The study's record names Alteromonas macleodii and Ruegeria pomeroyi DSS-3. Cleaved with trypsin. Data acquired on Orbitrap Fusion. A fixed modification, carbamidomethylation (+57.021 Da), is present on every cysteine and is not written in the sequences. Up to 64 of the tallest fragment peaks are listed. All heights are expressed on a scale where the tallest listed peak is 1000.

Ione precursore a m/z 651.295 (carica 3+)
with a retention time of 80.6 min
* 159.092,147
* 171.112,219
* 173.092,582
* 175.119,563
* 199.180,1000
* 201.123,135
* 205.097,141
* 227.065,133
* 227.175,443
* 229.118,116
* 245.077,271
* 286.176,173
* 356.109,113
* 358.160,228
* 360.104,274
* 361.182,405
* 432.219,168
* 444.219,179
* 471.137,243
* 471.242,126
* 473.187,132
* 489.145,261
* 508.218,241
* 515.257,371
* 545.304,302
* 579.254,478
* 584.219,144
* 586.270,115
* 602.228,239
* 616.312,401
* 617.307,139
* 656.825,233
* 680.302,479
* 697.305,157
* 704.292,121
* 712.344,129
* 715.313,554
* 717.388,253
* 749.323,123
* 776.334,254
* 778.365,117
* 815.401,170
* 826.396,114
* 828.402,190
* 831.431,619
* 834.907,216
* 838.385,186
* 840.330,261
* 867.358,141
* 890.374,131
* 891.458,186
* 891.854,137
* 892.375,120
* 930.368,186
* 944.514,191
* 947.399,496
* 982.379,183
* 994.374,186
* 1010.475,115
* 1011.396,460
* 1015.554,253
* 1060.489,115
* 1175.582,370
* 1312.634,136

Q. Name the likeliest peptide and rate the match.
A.
1. IIEDEDLLGNCTAM(ox)GER (almost certain, 99%)

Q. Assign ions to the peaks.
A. 175.12: y1, 199.18: a2, 227.18: b2, 358.16: int(IED), 360.10: int(DED), 361.18: y3, 444.22: y4-64, 471.24: b4, 473.19: int(DEDL), 489.15: int(EDED), 508.22: y4, 515.26: y5-64, 579.25: y5, 680.30: y6, 697.31: b6-18, 715.31: b6, 776.33: y7-64, 828.40: b7, 840.33: y7, 890.37: y8-64, 947.40: y9-64, 994.37: y9-17, 1011.40: y9, 1060.49: y10-64
Likely interfering peptide: TAILDQHCAINTALQER [z=3] - 173.09: b2, 286.18: b3, 432.22: y3, 545.30: y4, 717.39: y6, 831.43: y7, 944.51: y8, 1010.48: b9, 1015.55: y9, 1175.58: y10, 1312.63: y11